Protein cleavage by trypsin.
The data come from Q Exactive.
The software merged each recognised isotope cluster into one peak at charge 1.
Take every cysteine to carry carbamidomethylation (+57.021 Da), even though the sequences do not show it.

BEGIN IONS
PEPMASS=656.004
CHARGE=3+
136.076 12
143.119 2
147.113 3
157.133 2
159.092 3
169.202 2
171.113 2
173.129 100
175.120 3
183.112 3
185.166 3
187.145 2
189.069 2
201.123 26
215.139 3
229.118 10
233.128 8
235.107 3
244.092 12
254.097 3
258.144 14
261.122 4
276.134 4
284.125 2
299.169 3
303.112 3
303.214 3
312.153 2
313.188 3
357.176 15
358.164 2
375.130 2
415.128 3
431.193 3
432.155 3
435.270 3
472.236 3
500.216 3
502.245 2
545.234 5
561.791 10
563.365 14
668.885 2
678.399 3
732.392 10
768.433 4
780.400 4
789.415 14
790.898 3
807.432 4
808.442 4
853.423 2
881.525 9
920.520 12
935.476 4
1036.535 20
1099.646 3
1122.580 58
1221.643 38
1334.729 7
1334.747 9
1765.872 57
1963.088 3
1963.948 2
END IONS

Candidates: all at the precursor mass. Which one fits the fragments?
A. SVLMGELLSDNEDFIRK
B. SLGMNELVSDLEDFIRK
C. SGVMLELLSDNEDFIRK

Selected: B, SLGMNELVSDLEDFIRK.

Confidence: 0.99
Interpreted peaks: a2 at 173.129; y9 at 1122.580; y15 at 1765.872; y10 at 1221.643; b2 at 201.123; int. NEL at 357.176; b3 at 258.144; y4 at 563.365; y13++ at 789.415; int. NE at 244.092; y7 at 920.520; y12++ at 732.392; y9++ at 561.791; int. DL at 229.118; y11 at 1334.729; y6 at 807.432; y13-H2O++ at 780.400; y5 at 678.399; int. GMNE at 432.155; y1 at 147.113; int. GMN at 303.112; y2 at 303.214; b2-H2O at 183.112; int. LG at 171.113; int. LG-CO at 143.119; int. MNE at 375.130; int. GM at 189.069